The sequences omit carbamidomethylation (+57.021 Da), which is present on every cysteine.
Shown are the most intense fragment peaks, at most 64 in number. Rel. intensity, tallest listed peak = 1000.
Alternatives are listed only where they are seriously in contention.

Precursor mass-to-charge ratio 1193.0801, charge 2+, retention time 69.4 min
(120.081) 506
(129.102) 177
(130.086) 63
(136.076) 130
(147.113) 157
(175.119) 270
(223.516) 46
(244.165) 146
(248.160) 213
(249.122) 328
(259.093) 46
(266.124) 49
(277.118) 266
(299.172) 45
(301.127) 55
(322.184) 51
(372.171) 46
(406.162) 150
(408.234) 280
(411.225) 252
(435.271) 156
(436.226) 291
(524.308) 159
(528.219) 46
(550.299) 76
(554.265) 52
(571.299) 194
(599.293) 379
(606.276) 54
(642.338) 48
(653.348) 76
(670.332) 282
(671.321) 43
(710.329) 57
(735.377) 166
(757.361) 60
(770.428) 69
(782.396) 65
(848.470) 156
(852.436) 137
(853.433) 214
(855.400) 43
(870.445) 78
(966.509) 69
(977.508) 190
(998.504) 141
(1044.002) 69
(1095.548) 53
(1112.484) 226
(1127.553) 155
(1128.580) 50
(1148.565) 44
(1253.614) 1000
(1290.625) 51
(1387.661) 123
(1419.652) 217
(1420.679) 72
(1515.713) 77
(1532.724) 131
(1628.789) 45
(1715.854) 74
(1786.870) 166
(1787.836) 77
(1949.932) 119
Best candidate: VAQHYASLQEYEIAEELYTK
Conf.: near certain
Chemical formula: C108H161N25O36
Mass error: -3.3 ppm
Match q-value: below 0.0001
Protein: Intraflagellar transport protein 172 homolog (Ift172, Q6VH22)
Location: 918-937
Organism: Mus musculus
Order taken from the database: V1-Q3
Peak assignments: {"599.293": "b(5)", "436.226": "b(4)", "670.332": "b(6)", "408.234": "a(4)", "411.225": "y(3)", "1419.652": "b(12)", "853.433": "y(7)", "248.160": "y(2)", "571.299": "a(5)", "129.102": "y(1)-H2O", "1786.870": "y(15)", "524.308": "y(4)", "147.113": "y(1)", "1127.553": "b(10)", "998.504": "b(9)", "852.436": "b(8)-H2O", "1532.724": "b(13)", "136.076": "immonium Y", "1387.661": "y(11)", "1949.932": "y(16)", "870.445": "b(8)", "1515.713": "y(12)", "653.348": "y(5)", "1715.854": "y(14)", "966.509": "y(8)", "1044.002": "y(17)++", "782.396": "y(6)", "130.086": "y(1)-NH3", "757.361": "b(7)", "710.329": "b(12)++", "301.127": "int. HY", "1095.548": "y(9)", "1290.625": "b(11)", "266.124": "int. QH", "642.338": "a(6)", "259.093": "int. EE", "1628.789": "y(13)", "299.172": "b(3)"}

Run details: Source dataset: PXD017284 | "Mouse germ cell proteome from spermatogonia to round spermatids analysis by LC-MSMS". Sample source (organism): Mus musculus. Sample details: material: male germ cells; time: round spermatids; fraction: fraction 1. Proteolysis was carried out with trypsin. The mass spectrometer used was Q Exactive HF, with HCD as the fragmentation method.